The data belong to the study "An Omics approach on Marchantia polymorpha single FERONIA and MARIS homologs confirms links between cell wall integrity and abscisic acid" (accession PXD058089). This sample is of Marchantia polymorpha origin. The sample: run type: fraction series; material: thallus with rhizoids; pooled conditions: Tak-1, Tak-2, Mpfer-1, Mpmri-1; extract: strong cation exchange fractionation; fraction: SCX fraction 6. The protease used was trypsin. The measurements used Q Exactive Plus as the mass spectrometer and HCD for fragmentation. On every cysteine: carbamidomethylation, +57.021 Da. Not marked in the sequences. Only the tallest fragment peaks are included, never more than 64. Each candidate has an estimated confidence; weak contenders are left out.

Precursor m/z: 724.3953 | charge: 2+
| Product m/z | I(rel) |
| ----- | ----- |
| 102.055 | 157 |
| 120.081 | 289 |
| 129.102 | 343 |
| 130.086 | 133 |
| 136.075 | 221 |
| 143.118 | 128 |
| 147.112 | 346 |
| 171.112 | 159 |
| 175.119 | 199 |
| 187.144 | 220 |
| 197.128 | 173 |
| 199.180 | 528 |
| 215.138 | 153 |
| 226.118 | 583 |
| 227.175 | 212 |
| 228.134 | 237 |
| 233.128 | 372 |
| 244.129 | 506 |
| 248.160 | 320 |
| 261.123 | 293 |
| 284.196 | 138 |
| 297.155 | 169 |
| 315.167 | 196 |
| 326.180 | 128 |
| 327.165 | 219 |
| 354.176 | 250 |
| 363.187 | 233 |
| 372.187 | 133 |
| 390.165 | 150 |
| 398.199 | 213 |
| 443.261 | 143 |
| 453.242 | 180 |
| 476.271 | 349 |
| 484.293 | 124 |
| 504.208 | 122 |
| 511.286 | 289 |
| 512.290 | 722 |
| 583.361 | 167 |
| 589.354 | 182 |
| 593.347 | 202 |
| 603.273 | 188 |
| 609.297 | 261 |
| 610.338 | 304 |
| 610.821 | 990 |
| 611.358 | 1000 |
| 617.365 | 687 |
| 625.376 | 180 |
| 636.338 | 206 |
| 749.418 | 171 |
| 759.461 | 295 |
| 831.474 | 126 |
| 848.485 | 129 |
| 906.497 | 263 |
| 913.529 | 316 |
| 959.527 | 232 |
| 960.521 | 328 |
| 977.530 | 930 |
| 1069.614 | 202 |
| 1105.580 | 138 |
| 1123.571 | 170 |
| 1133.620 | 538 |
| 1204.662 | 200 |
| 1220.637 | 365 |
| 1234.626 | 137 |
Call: GSVAGVAM[+15.9949]GLILDTK (0.99)
Calculated monoisotopic mass: 1446.7752 Da
Mass error: +0.6 ppm
Share of listed intensity explained: 39%
Bond coverage: 11 of 14
Observed mass: 1446.776 Da
Annotation: 129.102 -> y1-H2O | 130.086 -> y1-NH3 | 147.112 -> y1 | 226.118 -> b3-H2O | 228.134 -> int(VAG) | 244.129 -> b3 | 248.160 -> y2 | 284.196 -> int(GLI) | 297.155 -> b4-H2O | 315.167 -> b4 | 354.176 -> b5-H2O | 363.187 -> y3 | 372.187 -> b5 | 453.242 -> b6-H2O | 476.271 -> y4 | 589.354 -> y5 | 759.461 -> y7 | 906.497 -> y8 | 913.529 -> y9-CH4SO | 959.527 -> y9-H2O | 977.530 -> y9 | 1133.620 -> y11 | 1204.662 -> y12